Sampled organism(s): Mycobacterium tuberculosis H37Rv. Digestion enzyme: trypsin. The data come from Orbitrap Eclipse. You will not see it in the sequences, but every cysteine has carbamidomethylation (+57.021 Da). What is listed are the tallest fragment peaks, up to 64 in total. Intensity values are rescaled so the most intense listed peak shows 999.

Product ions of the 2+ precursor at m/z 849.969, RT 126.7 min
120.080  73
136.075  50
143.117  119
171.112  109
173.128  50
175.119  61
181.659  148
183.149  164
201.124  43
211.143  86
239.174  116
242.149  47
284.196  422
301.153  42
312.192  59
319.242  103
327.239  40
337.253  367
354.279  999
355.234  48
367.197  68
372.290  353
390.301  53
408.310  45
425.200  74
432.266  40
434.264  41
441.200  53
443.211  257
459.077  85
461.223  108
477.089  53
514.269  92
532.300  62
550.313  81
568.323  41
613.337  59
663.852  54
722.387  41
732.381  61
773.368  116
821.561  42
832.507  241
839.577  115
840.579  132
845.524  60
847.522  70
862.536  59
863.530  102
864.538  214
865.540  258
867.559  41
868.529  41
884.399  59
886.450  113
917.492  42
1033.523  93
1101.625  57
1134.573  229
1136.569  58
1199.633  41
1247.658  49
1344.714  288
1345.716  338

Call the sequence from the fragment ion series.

For the precursor at m/z 849.969 in charge state 2+, the neutral mass is 1697.923 Da.

Starting from water plus a proton (19.018), the y series reads from the C-terminus:
y 367.197: +348.179 = an unresolved gap
y 514.269: +147.072 = F
y 613.337: +99.068 = V
y 773.368: +160.031 = C(+57.02)
y 886.450: +113.082 = L/I
y 1033.523: +147.073 = F
y 1134.573: +101.050 = T
y 1247.658: +113.085 = L/I
y 1344.714: +97.056 = P
Last y ion to whole peptide (MH+): 354.22 = an unresolved gap

The b ladder begins at 1.007 (a proton) and is read from the N-terminus:
b2 171.112: +170.105 = a gap (could be A + V, or G + L/I, in either order)
b3 284.196: +113.084 = L/I
b4 355.234: +71.038 = A

That gives [gap 170.105]LAPLTFLCVF[gap 348.179]; these steps do not settle the rest. L = Leu or Ile.

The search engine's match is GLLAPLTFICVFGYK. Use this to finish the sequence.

GL accounts for the 170.105 gap (calc. 170.106).
GYK accounts for the 348.179 gap (calc. 348.180).
Total: 1697.921 Da calculated, 1697.923 Da from the precursor.

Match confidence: confident
Assignments: 120.080 = Imm-F; 136.075 = Imm-Y; 143.117 = a2; 171.112 = b2; 284.196 = b3; 312.192 = int. PLT; 327.239 = a4; 355.234 = b4; 367.197 = y3; 514.269 = y4; 613.337 = y5; 663.852 = y11-H2O++; 732.381 = int. PLTFIC; 773.368 = y6; 886.450 = y7; 1033.523 = y8; 1134.573 = y9; 1247.658 = y10; 1344.714 = y11; 1345.716 = y11 iso1